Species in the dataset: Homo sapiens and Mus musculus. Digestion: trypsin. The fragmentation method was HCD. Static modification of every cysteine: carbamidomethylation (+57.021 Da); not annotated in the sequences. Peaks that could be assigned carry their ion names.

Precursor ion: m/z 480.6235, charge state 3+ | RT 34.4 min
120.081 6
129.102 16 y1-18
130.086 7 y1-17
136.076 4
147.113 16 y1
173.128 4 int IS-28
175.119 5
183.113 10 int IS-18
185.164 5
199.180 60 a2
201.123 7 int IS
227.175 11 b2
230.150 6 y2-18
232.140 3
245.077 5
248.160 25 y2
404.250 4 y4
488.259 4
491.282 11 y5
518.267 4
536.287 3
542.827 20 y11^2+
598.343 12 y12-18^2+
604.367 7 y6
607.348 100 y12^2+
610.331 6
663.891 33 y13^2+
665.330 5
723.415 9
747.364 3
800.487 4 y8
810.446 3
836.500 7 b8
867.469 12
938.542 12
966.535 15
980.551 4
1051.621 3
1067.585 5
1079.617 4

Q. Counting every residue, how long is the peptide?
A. Residues: 14.

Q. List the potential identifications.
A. LIEGRAPVISGVTK, 0.99

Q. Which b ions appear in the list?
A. b2 and b8.

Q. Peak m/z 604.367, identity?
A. m/z 604.367: y6, the last 6 residues (ISGVTK), charge 1+.

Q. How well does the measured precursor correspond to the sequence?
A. The mass error is -1.5 ppm, as the calculated m/z is 480.6242.

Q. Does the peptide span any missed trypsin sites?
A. Uncut after R5; total 1.